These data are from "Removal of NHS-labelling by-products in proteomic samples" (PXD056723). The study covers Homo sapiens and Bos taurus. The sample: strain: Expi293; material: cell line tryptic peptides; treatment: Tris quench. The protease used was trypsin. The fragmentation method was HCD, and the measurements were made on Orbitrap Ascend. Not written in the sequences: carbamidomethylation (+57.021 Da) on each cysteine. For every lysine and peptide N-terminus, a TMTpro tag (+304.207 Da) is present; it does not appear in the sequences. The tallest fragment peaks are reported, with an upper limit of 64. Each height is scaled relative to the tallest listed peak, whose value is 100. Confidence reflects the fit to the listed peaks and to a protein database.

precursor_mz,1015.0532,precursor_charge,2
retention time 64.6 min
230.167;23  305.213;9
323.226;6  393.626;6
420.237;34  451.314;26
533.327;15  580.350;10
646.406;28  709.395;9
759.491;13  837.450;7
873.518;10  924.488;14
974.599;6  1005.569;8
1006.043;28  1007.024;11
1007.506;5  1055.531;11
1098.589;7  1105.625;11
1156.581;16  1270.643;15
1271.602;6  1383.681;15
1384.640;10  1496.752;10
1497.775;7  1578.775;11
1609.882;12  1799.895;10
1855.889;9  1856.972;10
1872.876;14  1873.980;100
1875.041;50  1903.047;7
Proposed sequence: DLLLNTMSQEEK
Confidence: very strong
Other candidates: none close
Modifications: only the fixed ones
Molecular formula: C75[13C]14H151N17[15N]4O29S
Calculated monoisotopic mass: 2028.1058 Da
Bond coverage: 10 of 11
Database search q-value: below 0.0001
Source protein: DNA-dependent protein kinase catalytic subunit (PRKDC, P78527)
Neutral mass: 2028.092 Da
Residues whose order the peaks leave open: none
Fragment assignments: 305.213 cleaved tag | 420.237 b1 | 451.314 y1 | 533.327 b2 | 646.406 b3 | 709.395 y3 | 759.491 b4 | 837.450 y4 | 924.488 y5 | 974.599 b6 | 1006.043 parent-H2O^2 | 1055.531 y6 | 1105.625 b7 | 1156.581 y7 | 1270.643 y8 | 1578.775 b11 | 1609.882 y11